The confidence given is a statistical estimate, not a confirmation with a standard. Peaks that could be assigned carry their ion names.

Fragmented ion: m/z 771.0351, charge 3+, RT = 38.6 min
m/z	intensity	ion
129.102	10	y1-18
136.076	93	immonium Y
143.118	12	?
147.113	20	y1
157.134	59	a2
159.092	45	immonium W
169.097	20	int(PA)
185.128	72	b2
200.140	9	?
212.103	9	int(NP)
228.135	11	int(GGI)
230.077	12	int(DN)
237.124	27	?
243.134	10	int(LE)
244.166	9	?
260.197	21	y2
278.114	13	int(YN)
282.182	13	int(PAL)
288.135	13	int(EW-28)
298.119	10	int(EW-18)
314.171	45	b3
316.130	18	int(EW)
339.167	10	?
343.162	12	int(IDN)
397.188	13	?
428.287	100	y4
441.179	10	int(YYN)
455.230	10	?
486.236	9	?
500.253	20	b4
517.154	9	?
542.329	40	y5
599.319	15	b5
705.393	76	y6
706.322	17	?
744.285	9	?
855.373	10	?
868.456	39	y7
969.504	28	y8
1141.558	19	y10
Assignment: ALEWVGGIDNDGDTYYNPALK
P(correct): 99%
Modified residues: none | Elemental formula: C104H151N25O35 | Monoisotopic mass: 2310.0804 Da | Mass error: +1.3 ppm | Neutral mass: 2310.083 Da

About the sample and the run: The sample was digested using trypsin. The instrument used was Q Exactive.